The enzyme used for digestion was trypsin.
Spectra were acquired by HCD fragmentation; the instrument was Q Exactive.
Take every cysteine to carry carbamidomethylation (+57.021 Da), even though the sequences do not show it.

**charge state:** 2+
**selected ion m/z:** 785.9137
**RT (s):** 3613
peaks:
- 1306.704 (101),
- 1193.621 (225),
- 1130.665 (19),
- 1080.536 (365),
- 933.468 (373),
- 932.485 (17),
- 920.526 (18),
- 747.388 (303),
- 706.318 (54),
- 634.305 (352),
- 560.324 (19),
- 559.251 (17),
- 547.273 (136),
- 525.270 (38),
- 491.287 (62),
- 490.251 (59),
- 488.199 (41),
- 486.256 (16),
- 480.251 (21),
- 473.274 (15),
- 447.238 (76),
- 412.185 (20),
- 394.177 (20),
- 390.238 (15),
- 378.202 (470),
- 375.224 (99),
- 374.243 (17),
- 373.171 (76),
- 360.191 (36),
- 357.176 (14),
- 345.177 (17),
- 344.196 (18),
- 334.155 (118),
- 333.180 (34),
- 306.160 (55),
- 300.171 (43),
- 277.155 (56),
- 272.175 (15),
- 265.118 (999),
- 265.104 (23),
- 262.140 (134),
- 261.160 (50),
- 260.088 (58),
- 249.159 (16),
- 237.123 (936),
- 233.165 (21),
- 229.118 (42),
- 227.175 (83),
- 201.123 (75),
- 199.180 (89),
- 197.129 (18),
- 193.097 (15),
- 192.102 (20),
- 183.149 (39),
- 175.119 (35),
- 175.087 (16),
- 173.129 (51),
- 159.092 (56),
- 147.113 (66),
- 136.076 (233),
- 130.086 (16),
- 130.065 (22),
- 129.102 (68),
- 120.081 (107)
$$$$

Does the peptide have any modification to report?
Nope.

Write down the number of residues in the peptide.
13 residues long.

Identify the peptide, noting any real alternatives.
TYLLFWLSGDIDK
Match confidence: very high

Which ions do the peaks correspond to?
| m/z | ion |
|---|---|
| 265.118 | b2 |
| 237.123 | a2 |
| 378.202 | b3 |
| 933.468 | y8 |
| 1080.536 | y9 |
| 634.305 | y6 |
| 747.388 | y7 |
| 136.076 | immonium Y |
| 1193.621 | y10 |
| 547.273 | y5 |
| 262.140 | y2 |
| 334.155 | int. FW |
| 120.081 | immonium F |
| 1306.704 | y11 |
| 375.224 | y3 |
| 199.180 | int. LL-28 |
| 227.175 | int. LL |
| 373.171 | int. LSGD |
| 447.238 | int. LFW |
| 201.123 | int. LS |
| 129.102 | y1-18 |
| 147.113 | y1 |
| 491.287 | b4 |
| 490.251 | y4 |
| 260.088 | int. SGD |
| 159.092 | immonium W |
| 277.155 | int. YL |
| 306.160 | int. FW-28 |
| 173.129 | int. LS-28 |
| 261.160 | int. LF |
| 300.171 | int. WL |
| 229.118 | int. DI |
| 360.191 | b3-18 |
| 233.165 | int. LF-28 |
| 560.324 | int. LLFW |
| 374.243 | int. LLF |
| 249.159 | int. YL-28 |
| 130.086 | y1-17 |
| 272.175 | int. WL-28 |
| 390.238 | int. YLL |
| 473.274 | b4-18 |